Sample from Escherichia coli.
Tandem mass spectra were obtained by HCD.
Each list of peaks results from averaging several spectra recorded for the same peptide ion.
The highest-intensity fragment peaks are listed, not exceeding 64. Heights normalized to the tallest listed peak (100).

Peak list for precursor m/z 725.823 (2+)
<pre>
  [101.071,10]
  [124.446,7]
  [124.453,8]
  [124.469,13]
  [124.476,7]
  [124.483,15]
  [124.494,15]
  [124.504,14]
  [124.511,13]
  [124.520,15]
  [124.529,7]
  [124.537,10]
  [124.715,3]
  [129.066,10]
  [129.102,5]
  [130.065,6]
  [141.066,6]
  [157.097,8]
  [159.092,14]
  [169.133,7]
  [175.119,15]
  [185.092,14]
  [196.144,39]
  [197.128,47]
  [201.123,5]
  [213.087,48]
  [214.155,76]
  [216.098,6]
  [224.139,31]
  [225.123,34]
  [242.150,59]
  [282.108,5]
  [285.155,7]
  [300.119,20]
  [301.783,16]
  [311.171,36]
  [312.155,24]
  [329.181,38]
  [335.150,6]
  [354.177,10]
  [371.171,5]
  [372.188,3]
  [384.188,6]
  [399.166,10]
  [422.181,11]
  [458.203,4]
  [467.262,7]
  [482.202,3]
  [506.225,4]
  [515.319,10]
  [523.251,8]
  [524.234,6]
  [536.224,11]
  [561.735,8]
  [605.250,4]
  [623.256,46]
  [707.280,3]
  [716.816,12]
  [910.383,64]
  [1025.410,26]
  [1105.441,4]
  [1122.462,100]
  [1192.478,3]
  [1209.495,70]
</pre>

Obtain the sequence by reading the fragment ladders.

The neutral mass is 1449.631 Da for the 2+ precursor at m/z 725.823.

The y series goes from the C-terminus, and its starting value is water plus a proton (19.018):
y1 175.119: +156.101 = R
y ion 335.150: +160.031 = a gap consistent with C + G
y ion 422.181: +87.031 = S
y ion 536.224: +114.043 = N
y ion 623.256: +87.032 = S
y ion 910.383: +287.127 = a gap consistent with M + R, or T + W
y ion 1025.410: +115.027 = D
y ion 1122.462: +97.052 = P
y ion 1209.495: +87.033 = S
MH+ minus the last y ion: 241.14 = a gap consistent with L/I + Q

b ions: N-terminus first, starting mass one proton (1.007):
b2 242.150: +241.143 = a gap consistent with L/I + Q
b3 329.181: +87.031 = S

These singly charged ions give only part of the sequence: {241.143}SPD{287.127}SNS{160.031}R.

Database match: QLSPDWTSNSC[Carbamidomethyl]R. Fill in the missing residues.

The gap of 241.143 is QL, calculated 241.143.
The gap of 287.127 is WT, calculated 287.127.
The gap of 160.031 is C[Carbamidomethyl], calculated 160.031.
Whole peptide: calculated 1449.631 Da, measured 1449.631.

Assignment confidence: very strong, 99%
Fragment assignments:
101.07 a1
157.10 int SP-CO
159.09 immonium W
175.12 y1
185.09 int SP
201.12 int LS
213.09 int PD
214.16 a2
224.14 b2-H2O
225.12 b2-NH3
242.15 b2
282.11 int SPD-H2O
300.12 int SPD
311.17 b3-H2O
312.16 b3-NH3
329.18 b3
335.15 y2
399.17 int PDW
422.18 y3
523.25 b5-H2O
524.23 b5-NH3
536.22 y4
561.74 y9 2+
605.25 y10 2+
623.26 y5
707.28 y6-NH3
716.82 p-H2O 2+
910.38 y7
1025.41 y8
1105.44 y9-NH3
1122.46 y9
1192.48 y10-NH3
1209.50 y10